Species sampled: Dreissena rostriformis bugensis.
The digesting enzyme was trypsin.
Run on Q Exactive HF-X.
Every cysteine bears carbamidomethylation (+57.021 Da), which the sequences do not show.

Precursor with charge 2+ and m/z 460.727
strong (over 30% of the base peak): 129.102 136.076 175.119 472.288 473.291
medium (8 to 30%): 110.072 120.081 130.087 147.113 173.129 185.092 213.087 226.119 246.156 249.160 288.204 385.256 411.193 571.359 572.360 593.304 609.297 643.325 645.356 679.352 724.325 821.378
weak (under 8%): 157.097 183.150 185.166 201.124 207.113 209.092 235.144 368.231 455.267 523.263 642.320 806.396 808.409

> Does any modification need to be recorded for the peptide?
None to report.

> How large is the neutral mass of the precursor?
The neutral mass is 919.439 Da, from (m/z − 1.00728) × 2.

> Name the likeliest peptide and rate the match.
VPDTFDAR
P(correct): 99%

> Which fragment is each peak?
120.081 (F immonium) | 175.119 (y1) | 246.156 (y2) | 411.193 (y7^2) | 609.297 (y5) | 724.325 (y6) | 821.378 (y7)

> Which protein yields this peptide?
Cathepsin B-like cysteine proteinase (DPMN_021154, A0A9D4SAV5, Dreissena polymorpha), residues 85 to 92.

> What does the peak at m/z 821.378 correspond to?
That peak, m/z 821.378, is y7: the last 7 residues (PDTFDAR), charge 1+.

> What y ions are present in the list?
y1, y2, y5, y6 and y7.

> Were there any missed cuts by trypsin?
No, none.